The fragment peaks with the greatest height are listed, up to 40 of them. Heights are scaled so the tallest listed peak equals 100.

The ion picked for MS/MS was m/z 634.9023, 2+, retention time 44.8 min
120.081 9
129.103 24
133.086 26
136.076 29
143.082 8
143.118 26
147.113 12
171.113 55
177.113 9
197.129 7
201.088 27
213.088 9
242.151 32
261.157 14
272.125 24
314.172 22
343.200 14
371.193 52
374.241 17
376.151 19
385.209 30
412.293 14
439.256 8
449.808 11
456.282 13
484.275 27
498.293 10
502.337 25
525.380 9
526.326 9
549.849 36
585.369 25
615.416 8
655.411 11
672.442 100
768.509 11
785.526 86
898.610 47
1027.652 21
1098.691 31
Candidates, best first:
  VAAEILGIKLNK (99%)
Formula: C58H105N15O16
Calculated mass: 1267.7864 Da
Precursor mass error: +2.9 ppm
Intensity explained: 84%
Order taken from the database: none
Peak identities: 147.113 = y1; 261.157 = y2; 374.241 = y3; 502.337 = y4; 615.416 = y5; 672.442 = y6; 785.526 = y7; 898.610 = y8; 449.808 = y8^2; 1027.652 = y9; 1098.691 = y10; 549.849 = y10^2; 585.369 = y11^2; 171.113 = b2; 242.151 = b3; 371.193 = b4; 484.275 = b5; 129.103 = y1-H2O; 655.411 = y6-NH3; 143.118 = a2; 343.200 = a4; 456.282 = a5; 143.082 = internal AA; 201.088 = internal AE; 272.125 = internal AAE; 314.172 = internal AEI; 385.209 = internal AAEI; 412.293 = internal LGIK

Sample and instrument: The sample comes from Homo sapiens. Proteolytic enzyme: trypsin. Precursor fragmentation: HCD.